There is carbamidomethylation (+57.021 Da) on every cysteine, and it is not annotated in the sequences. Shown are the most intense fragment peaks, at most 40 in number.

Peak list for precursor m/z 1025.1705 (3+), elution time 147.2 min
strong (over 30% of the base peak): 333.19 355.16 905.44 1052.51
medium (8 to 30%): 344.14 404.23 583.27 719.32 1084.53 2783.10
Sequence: VEDLNLDGLDIPAADLDELFSVDAEAWK
ID confidence: 90%
Modified residues: none; Backbone bonds with an ion: 7 of 27; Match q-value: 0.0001
Explained peaks: 333.19 -> y(2), 404.23 -> y(3), 719.32 -> y(6), 905.44 -> y(8), 1052.51 -> y(9), 344.14 -> b(3), 1084.53 -> b(10), 355.16 -> PAAD internal, 583.27 -> PAADLD internal

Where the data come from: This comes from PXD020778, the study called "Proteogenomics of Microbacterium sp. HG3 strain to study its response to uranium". The sample was prepared from Microbacterium sp. Recorded for this sample: strain: HG3. The digesting enzyme was trypsin. The experiment used Q Exactive HF as its mass spectrometer.